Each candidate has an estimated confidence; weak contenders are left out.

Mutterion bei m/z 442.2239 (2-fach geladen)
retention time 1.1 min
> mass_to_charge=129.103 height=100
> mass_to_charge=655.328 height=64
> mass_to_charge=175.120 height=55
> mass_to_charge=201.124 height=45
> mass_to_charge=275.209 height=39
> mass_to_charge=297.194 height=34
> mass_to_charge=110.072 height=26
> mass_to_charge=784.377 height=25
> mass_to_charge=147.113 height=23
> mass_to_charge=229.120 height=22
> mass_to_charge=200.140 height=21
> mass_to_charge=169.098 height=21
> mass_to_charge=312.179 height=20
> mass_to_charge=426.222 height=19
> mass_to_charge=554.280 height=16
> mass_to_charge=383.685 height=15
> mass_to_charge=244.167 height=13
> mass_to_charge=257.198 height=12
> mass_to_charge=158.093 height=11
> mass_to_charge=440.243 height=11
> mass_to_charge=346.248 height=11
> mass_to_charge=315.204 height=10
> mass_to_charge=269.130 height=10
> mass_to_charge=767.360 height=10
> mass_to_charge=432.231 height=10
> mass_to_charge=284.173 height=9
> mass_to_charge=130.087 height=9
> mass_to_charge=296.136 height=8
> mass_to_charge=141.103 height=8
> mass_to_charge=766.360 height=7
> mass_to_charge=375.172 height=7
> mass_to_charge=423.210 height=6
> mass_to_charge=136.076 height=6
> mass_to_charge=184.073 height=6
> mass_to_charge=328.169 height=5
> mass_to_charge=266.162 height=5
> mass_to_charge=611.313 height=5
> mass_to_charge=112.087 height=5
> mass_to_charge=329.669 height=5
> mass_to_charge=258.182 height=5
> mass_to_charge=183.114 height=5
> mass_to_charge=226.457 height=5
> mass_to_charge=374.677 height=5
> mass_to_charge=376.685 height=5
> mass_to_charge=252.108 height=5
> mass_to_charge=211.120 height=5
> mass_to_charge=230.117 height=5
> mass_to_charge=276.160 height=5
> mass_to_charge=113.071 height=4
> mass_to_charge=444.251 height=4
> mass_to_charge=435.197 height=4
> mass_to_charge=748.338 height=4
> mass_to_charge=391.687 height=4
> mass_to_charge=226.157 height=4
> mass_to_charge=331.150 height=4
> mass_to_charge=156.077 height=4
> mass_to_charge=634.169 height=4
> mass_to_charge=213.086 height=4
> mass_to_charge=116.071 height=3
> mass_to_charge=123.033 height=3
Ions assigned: 110.072 Imm-H; 112.087 Imm-R-NH3; 158.093 y1-NH3; 175.120 y1; 201.124 a2; 229.120 b2; 252.108 int. NH; 269.130 y4-NH3²⁺; 312.179 y2; 328.169 y5²⁺; 383.685 y6-H2O²⁺; 426.222 y3; 554.280 y4; 655.328 y5; 766.360 y6-H2O; 784.377 y6
Peptide call: VETQNHR
Confidence: 0.99
Modified residues: none
Calculated mass: 882.4308 Da
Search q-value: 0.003
Residues whose order the peaks leave open: none

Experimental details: The enzyme used for digestion was trypsin. Acquired with HCD fragmentation.